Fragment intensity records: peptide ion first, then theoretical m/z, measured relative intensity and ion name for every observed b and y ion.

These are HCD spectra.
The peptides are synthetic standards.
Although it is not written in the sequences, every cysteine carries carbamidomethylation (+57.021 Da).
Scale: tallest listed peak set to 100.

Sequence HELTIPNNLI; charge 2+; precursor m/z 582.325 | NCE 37
  [132.102, 13] <y_1>
  [245.186, 13] <y_2>
  [267.109, 59] <b_2>
  [380.193, 31] <b_3>
  [460.235, 13] <b_8^2>
  [481.241, 51] <b_4>
  [594.325, 100] <b_5>
  [805.420, 31] <b_7>
  [919.463, 21] <b_8>

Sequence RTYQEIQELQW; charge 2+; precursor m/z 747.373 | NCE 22
  [205.097, 33] <y_1>
  [258.156, 2] <b_2>
  [333.156, 51] <y_2>
  [396.206, 5] <b_6^2>
  [421.219, 3] <b_3>
  [446.240, 11] <y_3>
  [460.235, 13] <b_7^2>
  [524.757, 86] <b_8^2>
  [549.278, 9] <b_4>
  [575.282, 5] <y_4>
  [581.299, 45] <b_9^2>
  [645.328, 22] <b_10^2>
  [678.321, 18] <b_5>
  [703.341, 11] <y_5>
  [791.405, 53] <b_6>
  [816.425, 2] <y_6>
  [919.463, 45] <b_7>
  [945.468, 1] <y_7>
  [1048.506, 88] <b_8>
  [1161.590, 100] <b_9>
  [1289.648, 52] <b_10>

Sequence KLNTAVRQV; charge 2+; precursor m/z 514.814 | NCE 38
  [242.186, 6] <b_2>
  [246.145, 3] <y_2>
  [356.229, 2] <b_3>
  [392.245, 2] <b_7^2>
  [402.246, 7] <y_3>
  [456.275, 2] <b_8^2>
  [457.277, 1] <b_4>
  [501.314, 11] <y_4>
  [528.314, 1] <b_5>
  [572.352, 19] <y_5>
  [627.382, 2] <b_6>
  [673.399, 29] <y_6>
  [783.484, 2] <b_7>
  [787.442, 100] <y_7>
  [900.526, 61] <y_8>

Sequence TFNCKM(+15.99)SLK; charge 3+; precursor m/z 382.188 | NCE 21
  [147.113, 5] <y_1>
  [249.123, 9] <b_2>
  [347.229, 3] <y_3>
  [391.699, 9] <y_6^2>
  [448.720, 100] <y_7^2>
  [494.264, 5] <y_4>
  [522.254, 91] <y_8^2>
  [622.359, 3] <y_5>
  [782.390, 2] <y_6>

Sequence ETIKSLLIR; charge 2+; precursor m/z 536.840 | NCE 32
  [175.119, 16] <y_1>
  [231.098, 15] <b_2>
  [288.203, 6] <y_2>
  [365.253, 17] <y_6^2>
  [401.287, 10] <y_3>
  [421.795, 11] <y_7^2>
  [472.319, 12] <y_8^2>
  [514.371, 17] <y_4>
  [559.309, 2] <b_5>
  [601.403, 100] <y_5>
  [672.393, 1] <b_6>
  [729.498, 68] <y_6>
  [785.477, 1] <b_7>
  [842.582, 20] <y_7>
  [943.630, 1] <y_8>

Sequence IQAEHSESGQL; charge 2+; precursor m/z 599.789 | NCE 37
  [132.102, 46] <y_1>
  [242.150, 100] <b_2>
  [260.160, 7] <y_2>
  [313.187, 12] <b_3>
  [317.182, 2] <y_3>
  [333.664, 2] <b_6^2>
  [398.185, 5] <b_7^2>
  [441.701, 6] <b_8^2>
  [442.230, 6] <b_4>
  [470.212, 6] <b_9^2>
  [579.289, 31] <b_5>
  [620.289, 3] <y_6>
  [666.321, 22] <b_6>
  [757.348, 12] <y_7>
  [795.363, 27] <b_7>
  [882.395, 16] <b_8>
  [886.390, 4] <y_8>
  [939.417, 33] <b_9>
  [957.427, 25] <y_9>
  [1067.475, 19] <b_10>
  [1085.486, 3] <y_10>

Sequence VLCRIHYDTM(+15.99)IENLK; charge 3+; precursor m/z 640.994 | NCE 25
  [147.113, 35] <y_1>
  [213.160, 23] <b_2>
  [260.197, 14] <y_2>
  [374.240, 20] <y_3>
  [382.205, 4] <y_6^2>
  [390.221, 74] <b_6^2>
  [432.728, 10] <y_7^2>
  [471.753, 41] <b_7^2>
  [503.282, 17] <y_4>
  [529.266, 83] <b_8^2>
  [571.774, 15] <y_9^2>
  [579.790, 22] <b_9^2>
  [616.366, 26] <y_5>
  [640.303, 22] <y_10^2>
  [642.376, 25] <b_5>
  [653.308, 42] <b_10^2>
  [696.845, 4] <y_11^2>
  [709.850, 12] <b_11^2>
  [763.402, 14] <y_6>
  [774.371, 28] <b_12^2>
  [779.435, 51] <b_6>
  [831.392, 42] <b_13^2>
  [854.911, 100] <y_13^2>
  [864.450, 36] <y_7>
  [887.934, 23] <b_14^2>
  [911.453, 35] <y_14^2>
  [942.498, 2] <b_7>
  [979.477, 38] <y_8>
  [1057.525, 6] <b_8>
  [1142.540, 30] <y_9>

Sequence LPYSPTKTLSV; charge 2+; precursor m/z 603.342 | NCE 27
  [118.086, 6] <y_1>
  [205.118, 31] <y_2>
  [211.144, 31] <b_2>
  [318.202, 2] <y_3>
  [373.226, 13] <y_7^2>
  [374.207, 14] <b_3>
  [416.742, 1] <y_8^2>
  [419.250, 1] <y_4>
  [444.745, 5] <b_8^2>
  [461.239, 22] <b_4>
  [498.274, 2] <y_9^2>
  [501.287, 4] <b_9^2>
  [544.803, 7] <b_10^2>
  [546.800, 100] <y_10^2>
  [648.393, 3] <y_6>
  [659.340, 3] <b_6>
  [745.445, 63] <y_7>
  [787.435, 7] <b_7>
  [832.477, 57] <y_8>
  [888.483, 14] <b_8>
  [995.541, 47] <y_9>
  [1001.567, 23] <b_9>
  [1088.599, 6] <b_10>
  [1092.594, 11] <y_10>

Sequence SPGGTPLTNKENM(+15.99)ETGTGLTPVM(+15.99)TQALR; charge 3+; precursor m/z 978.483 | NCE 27
  [175.119, 6] <y_1>
  [185.092, 8] <b_2>
  [242.114, 6] <b_3>
  [288.203, 3] <y_2>
  [299.135, 6] <b_4>
  [400.183, 44] <b_5>
  [466.255, 28] <y_8^2>
  [516.779, 8] <y_9^2>
  [588.346, 6] <y_5>
  [610.320, 8] <b_7>
  [735.382, 8] <y_6>
  [787.362, 6] <b_15^2>
  [866.396, 6] <b_17^2>
  [894.907, 6] <b_18^2>
  [931.503, 100] <y_8>
  [953.505, 3] <b_10>
  [1001.973, 14] <b_20^2>
  [1032.551, 42] <y_9>
  [1082.548, 6] <b_11>
  [1145.635, 8] <y_10>
  [1162.565, 3] <y_21^2>
  [1202.656, 19] <y_11>
  [1267.633, 25] <y_23^2>
  [1303.704, 6] <y_12>
  [1360.725, 11] <y_13>
  [1375.178, 3] <y_26^2>
  [1461.773, 3] <y_14>

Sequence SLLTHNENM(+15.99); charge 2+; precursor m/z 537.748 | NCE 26
  [166.053, 62] <y_1>
  [201.123, 81] <b_2>
  [280.096, 24] <y_2>
  [314.207, 13] <b_3>
  [381.148, 2] <y_6^2>
  [409.139, 1] <y_3>
  [415.255, 3] <b_4>
  [437.690, 24] <y_7^2>
  [455.225, 4] <b_8^2>
  [494.232, 4] <y_8^2>
  [523.182, 6] <y_4>
  [552.314, 5] <b_5>
  [660.241, 12] <y_5>
  [666.357, 9] <b_6>
  [761.288, 45] <y_6>
  [795.400, 30] <b_7>
  [874.372, 100] <y_7>
  [909.442, 46] <b_8>

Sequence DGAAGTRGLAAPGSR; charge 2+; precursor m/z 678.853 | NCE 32
  [175.119, 8] <y_1>
  [244.093, 5] <b_3>
  [416.225, 8] <y_4>
  [487.262, 3] <y_5>
  [558.299, 5] <y_6>
  [621.339, 100] <y_14^2>
  [728.405, 8] <y_8>
  [941.480, 11] <b_11>

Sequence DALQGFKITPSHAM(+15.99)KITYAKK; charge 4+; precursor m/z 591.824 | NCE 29
  [147.113, 36] <y_1>
  [187.071, 54] <b_2>
  [275.208, 9] <y_2>
  [300.155, 21] <b_3>
  [346.245, 5] <y_3>
  [464.255, 7] <y_12^3>
  [485.235, 4] <b_5>
  [487.769, 5] <b_9^2>
  [509.308, 5] <y_4>
  [535.307, 5] <y_9^2>
  [578.331, 11] <y_15^3>
  [585.647, 18] <b_16^3>
  [603.837, 7] <y_10^2>
  [610.356, 14] <y_5>
  [627.354, 7] <y_16^3>
  [632.304, 7] <b_6>
  [646.361, 45] <y_17^3>
  [647.353, 16] <y_11^2>
  [689.047, 66] <y_18^3>
  [695.879, 71] <y_12^2>
  [697.363, 5] <b_19^3>
  [723.440, 5] <y_6>
  [726.742, 100] <y_19^3>
  [746.403, 23] <y_13^2>
  [750.421, 11] <y_20^3>
  [760.399, 5] <b_7>
  [802.945, 18] <y_14^2>
  [866.993, 7] <y_15^2>
  [873.483, 11] <b_8>